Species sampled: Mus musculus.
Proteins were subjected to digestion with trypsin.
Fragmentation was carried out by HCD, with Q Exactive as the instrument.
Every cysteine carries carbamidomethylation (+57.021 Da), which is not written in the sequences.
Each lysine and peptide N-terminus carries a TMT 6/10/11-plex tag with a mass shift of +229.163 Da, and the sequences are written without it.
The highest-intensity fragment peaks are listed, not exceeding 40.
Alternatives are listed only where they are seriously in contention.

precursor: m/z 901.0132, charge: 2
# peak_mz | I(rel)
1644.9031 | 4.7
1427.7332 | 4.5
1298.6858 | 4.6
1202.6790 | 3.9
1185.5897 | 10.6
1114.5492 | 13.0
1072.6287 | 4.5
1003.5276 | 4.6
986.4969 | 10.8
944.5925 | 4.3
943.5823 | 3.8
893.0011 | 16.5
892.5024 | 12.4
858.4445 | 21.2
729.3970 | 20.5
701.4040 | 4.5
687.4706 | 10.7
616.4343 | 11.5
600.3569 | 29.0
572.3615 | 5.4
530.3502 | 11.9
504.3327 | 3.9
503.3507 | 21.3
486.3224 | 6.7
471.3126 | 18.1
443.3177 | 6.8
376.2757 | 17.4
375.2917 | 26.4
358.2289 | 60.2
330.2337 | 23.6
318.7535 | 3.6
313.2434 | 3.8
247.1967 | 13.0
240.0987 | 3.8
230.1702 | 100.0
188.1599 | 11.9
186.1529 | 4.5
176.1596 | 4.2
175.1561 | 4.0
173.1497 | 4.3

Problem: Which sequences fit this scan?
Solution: QLEEEQSVRPK
Confidence in the match: 99%

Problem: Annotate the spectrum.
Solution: 230.17: whole tag; 330.23: a(1); 358.23: b(1); 376.28: y(1); 443.32: a(2); 471.31: b(2); 572.36: a(3); 600.36: b(3); 701.40: a(4); 729.40: b(4); 858.44: b(5); 892.50: precursor-17^2+; 893.00: precursor-17^2+ isotope; 943.58: y(6); 944.59: y(6) isotope; 986.50: b(6); 1072.63: y(7)

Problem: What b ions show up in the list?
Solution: b1, b2, b3, b4, b5 and b6.

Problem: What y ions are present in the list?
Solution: y1, y6 and y7.

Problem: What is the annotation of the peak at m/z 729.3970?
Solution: m/z 729.3970 is assigned as b(4), that is, the first 4 residues (QLEE), charge 1+.